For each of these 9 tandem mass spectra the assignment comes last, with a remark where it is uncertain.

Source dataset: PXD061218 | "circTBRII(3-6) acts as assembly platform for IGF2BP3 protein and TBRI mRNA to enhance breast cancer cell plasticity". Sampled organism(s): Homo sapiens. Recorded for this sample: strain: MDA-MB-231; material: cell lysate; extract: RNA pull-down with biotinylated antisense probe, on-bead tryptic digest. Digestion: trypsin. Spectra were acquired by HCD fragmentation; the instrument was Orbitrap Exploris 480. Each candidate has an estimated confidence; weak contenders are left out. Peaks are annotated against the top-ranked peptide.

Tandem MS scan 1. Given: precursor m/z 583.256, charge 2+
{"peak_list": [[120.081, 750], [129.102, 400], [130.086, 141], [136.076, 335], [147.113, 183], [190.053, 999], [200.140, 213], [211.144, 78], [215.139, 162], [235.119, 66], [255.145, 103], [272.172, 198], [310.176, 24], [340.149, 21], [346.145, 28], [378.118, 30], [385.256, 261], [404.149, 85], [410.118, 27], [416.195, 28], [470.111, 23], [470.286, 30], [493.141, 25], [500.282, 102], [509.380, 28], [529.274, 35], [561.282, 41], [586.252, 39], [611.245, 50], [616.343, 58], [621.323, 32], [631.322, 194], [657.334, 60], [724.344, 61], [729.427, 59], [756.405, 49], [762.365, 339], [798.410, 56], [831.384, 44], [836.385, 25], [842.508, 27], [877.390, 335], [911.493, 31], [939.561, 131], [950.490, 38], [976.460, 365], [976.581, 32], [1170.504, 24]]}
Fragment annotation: 190.053 is b1; 211.144 is internal LP; 255.145 is y2-NH3; 272.172 is y2; 340.149 is b3-CH4SO; 346.145 is internal VDM; 378.118 is internal DMM; 385.256 is y3; 404.149 is b3; 493.141 is internal DMMD; 500.282 is y4; 631.322 is y5; 762.365 is y6; 877.390 is y7; 976.460 is y8
Peptide: [Acetyl]-M[Oxidation]VDMMDLPR, 99%
Modifications: acetylation on the N-terminus and oxidation on M1
Chemical formula: C47H80N12O16S3
Matched intensity: 49%
Backbone bonds with an ion: 7 of 8
Protein: Replication protein A 14 kDa subunit (RPA3, P35244)

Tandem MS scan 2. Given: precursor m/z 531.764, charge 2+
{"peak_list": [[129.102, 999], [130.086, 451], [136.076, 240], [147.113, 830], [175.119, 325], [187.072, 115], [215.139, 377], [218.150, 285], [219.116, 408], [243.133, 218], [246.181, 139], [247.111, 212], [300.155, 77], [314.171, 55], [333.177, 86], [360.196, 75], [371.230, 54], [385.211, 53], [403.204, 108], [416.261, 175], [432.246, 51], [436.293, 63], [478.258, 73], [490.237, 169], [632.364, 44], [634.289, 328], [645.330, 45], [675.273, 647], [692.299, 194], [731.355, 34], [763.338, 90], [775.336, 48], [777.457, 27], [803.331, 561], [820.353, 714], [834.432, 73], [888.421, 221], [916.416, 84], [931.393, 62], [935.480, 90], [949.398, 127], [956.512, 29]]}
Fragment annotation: none
Peptide: no confident match

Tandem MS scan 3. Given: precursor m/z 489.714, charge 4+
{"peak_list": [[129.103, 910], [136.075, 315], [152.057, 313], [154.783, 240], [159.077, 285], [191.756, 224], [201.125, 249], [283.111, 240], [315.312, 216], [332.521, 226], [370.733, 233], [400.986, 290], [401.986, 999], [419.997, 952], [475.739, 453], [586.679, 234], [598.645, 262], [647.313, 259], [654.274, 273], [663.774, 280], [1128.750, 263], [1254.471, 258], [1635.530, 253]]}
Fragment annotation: none
Peptide: no confident match

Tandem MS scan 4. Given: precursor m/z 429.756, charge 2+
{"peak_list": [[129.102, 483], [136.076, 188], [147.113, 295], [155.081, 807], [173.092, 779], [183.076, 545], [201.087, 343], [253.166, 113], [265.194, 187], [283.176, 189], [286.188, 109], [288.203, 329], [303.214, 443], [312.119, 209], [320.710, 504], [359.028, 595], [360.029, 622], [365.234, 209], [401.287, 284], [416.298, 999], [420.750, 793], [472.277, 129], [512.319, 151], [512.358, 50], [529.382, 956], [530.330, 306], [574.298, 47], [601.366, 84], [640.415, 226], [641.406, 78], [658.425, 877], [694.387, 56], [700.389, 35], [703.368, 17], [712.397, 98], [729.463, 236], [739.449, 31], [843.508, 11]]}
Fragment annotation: 129.102 is y1-H2O; 147.113 is y1; 173.092 is a2; 183.076 is b2-H2O; 201.087 is b2; 265.194 is y4^2; 286.188 is y2-NH3; 303.214 is y2; 312.119 is b3-H2O; 320.710 is y5-H2O^2; 365.234 is y6^2; 416.298 is y3; 420.750 is precursor-H2O^2; 512.319 is internal EIIR; 512.358 is y4-NH3; 529.382 is y4; 640.415 is y5-H2O; 658.425 is y5; 694.387 is b6-H2O; 712.397 is b6; 729.463 is y6
Peptide: EAEIIRK, 90%
Modifications: none
Chemical formula: C37H67N11O12
Matched intensity: 69%
Backbone bonds with an ion: 6 of 6

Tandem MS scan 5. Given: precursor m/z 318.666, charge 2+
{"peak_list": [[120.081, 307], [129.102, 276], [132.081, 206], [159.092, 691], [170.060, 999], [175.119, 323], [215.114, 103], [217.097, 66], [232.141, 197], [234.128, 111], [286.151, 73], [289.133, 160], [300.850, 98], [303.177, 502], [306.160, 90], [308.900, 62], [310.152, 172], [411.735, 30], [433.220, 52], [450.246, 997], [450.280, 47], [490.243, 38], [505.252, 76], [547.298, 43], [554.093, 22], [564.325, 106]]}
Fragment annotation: none
Peptide: no reliable match

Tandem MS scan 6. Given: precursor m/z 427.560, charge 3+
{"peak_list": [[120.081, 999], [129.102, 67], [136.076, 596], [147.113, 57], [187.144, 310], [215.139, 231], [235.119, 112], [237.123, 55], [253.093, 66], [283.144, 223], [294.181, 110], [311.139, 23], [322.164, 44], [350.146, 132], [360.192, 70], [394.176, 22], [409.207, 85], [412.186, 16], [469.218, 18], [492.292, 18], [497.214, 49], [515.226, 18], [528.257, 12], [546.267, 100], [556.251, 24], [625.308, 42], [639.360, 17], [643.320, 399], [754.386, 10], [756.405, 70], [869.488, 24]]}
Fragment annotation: none
Peptide: none found

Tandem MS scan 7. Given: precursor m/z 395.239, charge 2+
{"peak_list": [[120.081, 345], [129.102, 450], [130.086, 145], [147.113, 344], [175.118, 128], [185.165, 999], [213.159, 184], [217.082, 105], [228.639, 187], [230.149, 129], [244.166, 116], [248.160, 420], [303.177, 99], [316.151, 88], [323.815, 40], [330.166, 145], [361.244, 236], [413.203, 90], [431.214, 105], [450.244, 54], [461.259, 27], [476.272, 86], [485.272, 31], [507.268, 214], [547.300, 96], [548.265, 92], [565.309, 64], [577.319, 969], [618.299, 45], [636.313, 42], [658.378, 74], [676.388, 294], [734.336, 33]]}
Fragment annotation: 129.102 is y1-H2O; 130.086 is y1-NH3; 147.113 is y1; 185.165 is a2; 213.159 is b2; 217.082 is internal TD; 230.149 is y2-H2O; 248.160 is y2; 316.151 is internal VTD; 330.166 is internal TDL; 361.244 is y3; 431.214 is internal TDLT; 476.272 is y4; 577.319 is y5; 658.378 is y6-H2O; 676.388 is y6
Peptide: LVTDLTK, 95%
Modifications: none
Chemical formula: C35H64N8O12
Matched intensity: 74%
Backbone bonds with an ion: 6 of 6

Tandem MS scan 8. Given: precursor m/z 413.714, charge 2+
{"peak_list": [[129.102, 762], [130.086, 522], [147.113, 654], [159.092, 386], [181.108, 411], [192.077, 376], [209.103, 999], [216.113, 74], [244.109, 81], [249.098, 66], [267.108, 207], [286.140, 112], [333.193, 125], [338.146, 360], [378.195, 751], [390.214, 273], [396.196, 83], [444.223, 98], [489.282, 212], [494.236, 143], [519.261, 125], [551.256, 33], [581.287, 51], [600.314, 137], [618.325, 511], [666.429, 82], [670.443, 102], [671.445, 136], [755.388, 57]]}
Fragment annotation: none
Peptide: none found

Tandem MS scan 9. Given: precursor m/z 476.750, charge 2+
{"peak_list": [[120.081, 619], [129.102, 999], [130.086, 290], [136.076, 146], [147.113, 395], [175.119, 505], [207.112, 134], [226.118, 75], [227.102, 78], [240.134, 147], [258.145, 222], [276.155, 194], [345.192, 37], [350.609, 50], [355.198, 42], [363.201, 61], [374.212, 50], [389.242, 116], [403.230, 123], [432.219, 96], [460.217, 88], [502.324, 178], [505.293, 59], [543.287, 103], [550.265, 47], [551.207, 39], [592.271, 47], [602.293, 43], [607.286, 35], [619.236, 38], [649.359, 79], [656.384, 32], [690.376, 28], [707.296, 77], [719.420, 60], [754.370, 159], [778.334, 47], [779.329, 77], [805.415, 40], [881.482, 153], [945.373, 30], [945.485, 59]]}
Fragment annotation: none
Peptide: no reliable match